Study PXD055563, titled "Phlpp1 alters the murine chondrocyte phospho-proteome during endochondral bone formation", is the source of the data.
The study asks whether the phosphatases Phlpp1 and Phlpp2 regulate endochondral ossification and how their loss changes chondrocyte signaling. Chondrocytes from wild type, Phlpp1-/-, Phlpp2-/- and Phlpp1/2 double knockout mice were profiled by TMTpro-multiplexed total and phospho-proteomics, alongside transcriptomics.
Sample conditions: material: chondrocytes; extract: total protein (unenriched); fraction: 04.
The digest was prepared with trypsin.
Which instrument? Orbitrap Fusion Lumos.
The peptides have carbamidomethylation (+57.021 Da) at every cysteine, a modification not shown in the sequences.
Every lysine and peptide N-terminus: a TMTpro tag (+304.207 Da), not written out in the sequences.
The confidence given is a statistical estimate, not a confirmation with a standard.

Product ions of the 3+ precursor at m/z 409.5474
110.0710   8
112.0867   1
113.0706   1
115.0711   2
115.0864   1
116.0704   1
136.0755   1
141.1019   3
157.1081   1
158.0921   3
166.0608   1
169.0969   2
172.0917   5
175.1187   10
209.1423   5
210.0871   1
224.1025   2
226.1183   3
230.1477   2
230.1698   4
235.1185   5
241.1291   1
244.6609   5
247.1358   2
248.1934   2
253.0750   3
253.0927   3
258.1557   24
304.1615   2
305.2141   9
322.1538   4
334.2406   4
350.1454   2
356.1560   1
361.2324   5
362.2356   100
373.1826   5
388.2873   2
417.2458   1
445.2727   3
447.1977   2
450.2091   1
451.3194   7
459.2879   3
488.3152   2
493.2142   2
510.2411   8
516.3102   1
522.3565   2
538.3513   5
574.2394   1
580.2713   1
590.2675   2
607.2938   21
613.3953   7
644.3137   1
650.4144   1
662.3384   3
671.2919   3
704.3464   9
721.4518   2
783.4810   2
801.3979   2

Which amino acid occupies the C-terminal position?
R = arginine.

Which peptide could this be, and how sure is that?
GPPPHDM[Oxidation]R
P(correct): 99%

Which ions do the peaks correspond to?
m/z 110.0710: Imm-H
m/z 112.0867: Imm-R-17
m/z 157.1081: y1-18
m/z 158.0921: y1-17
m/z 175.1187: y1
m/z 210.0871: y3-18^2
m/z 235.1185: internal PH
m/z 253.0927: internal HD
m/z 258.1557: y2-64
m/z 305.2141: cleaved tag
m/z 322.1538: y2
m/z 334.2406: a1
m/z 350.1454: internal PHD
m/z 362.2356: b1
m/z 373.1826: y3-64
m/z 447.1977: internal PPHD
m/z 459.2879: b2
m/z 510.2411: y4-64
m/z 574.2394: y4
m/z 607.2938: y5-64
m/z 671.2919: y5
m/z 704.3464: y6-64
m/z 801.3979: y7-64

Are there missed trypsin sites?
The peptide contains none.

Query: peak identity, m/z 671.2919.
Peak at m/z 671.2919, assigned y5: the last 5 residues (PHDMR), charge 1+.